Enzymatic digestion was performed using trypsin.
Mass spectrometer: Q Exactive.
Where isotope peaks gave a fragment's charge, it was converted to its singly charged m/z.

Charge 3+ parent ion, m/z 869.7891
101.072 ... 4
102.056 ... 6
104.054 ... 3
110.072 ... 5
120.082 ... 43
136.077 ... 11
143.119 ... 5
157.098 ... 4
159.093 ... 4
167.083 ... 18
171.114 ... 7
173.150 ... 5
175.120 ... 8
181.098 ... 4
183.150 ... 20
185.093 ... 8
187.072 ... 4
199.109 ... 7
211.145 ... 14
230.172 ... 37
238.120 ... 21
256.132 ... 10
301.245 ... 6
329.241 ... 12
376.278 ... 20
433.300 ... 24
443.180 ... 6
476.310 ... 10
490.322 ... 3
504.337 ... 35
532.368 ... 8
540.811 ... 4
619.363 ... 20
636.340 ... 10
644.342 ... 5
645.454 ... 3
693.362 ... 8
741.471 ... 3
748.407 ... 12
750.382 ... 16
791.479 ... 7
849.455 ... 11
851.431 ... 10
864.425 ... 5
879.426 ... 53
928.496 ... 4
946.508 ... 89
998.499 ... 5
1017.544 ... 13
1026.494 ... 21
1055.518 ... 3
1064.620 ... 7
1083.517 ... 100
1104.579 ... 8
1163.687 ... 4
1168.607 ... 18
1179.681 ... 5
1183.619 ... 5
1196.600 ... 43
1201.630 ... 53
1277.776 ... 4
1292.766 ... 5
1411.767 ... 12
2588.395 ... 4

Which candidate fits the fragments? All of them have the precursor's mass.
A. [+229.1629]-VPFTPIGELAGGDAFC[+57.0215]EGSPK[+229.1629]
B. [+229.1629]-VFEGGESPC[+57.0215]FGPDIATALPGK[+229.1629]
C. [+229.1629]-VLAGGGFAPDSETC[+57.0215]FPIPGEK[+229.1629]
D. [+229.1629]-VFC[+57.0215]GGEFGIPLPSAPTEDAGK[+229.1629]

(D)
Per candidate, the matched b and y ions number 2 for A, 4 for B, 4 for C and 20 for D.

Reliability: 99%
Assignments:
102.056,Imm-E
120.082,Imm-F
143.119,int GI-CO
157.098,int PS-CO
167.083,int PS-H2O
171.114,int GI
181.098,int PT-H2O
183.150,int IP-CO
185.093,int PS
187.072,int GE
199.109,int PT
211.145,int IP
230.172,whole tag
238.120,int PSA-H2O
256.132,int PSA
301.245,a(1)
329.241,b(1)
376.278,y(1)
433.300,y(2)
443.180,int PTED
476.310,b(2)
504.337,y(3)
619.363,y(4)
636.340,b(3)
693.362,b(4)
748.407,y(5)
750.382,b(5)
849.455,y(6)
851.431,a(6)
879.426,b(6)
928.496,y(7)-H2O
946.508,y(7)
998.499,a(7)
1017.544,y(8)
1026.494,b(7)
1055.518,a(8)
1083.517,b(8)
1104.579,y(9)
1168.607,a(9)
1183.619,y(10)-H2O
1196.600,b(9)
1201.630,y(10)
1411.767,y(12)